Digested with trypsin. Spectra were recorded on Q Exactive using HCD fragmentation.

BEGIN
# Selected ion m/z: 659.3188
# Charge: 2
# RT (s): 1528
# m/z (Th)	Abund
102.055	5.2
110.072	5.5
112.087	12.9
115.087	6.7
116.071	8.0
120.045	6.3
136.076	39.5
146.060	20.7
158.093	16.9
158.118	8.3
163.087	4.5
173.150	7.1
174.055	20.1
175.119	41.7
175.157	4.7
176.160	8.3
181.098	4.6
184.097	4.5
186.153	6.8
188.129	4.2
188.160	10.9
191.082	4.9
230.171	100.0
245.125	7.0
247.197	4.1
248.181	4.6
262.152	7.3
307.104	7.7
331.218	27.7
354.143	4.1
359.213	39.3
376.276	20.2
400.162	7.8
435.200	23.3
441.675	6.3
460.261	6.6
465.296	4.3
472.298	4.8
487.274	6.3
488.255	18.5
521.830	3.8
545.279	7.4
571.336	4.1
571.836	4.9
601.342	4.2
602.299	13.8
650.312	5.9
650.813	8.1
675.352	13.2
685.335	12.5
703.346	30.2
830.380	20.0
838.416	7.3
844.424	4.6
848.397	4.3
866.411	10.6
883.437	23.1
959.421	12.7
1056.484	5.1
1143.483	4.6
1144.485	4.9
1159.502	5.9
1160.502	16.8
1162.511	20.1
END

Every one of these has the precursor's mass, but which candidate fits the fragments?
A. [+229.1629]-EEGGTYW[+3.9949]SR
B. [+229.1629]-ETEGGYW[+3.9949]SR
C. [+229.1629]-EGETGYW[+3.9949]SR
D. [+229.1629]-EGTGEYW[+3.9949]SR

A, that is, [+229.1629]-EEGGTYW[+3.9949]SR. Ion types: b and y; matched: 11 for A, 8 for B, 8 for C and 7 for D.

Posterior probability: 0.90
Ion assignments:
- 102.055: imm. E
- 112.087: imm. R-NH3
- 136.076: imm. Y
- 158.093: y1-NH3
- 175.119: y1
- 230.171: cleaved tag
- 245.125: y2-NH3
- 262.152: y2
- 331.218: a1
- 354.143: internal YW[+3.9949]
- 359.213: b1
- 435.200: y3-NH3
- 460.261: a2
- 488.255: b2
- 545.279: b3
- 602.299: b4
- 650.312: precursor-H2O 2+
- 650.813: precursor-H2O 2+ M+1
- 675.352: a5
- 685.335: b5-H2O
- 703.346: b5
- 830.380: y7
- 838.416: a6
- 848.397: b6-H2O
- 866.411: b6
- 959.421: y8
- 1056.484: b7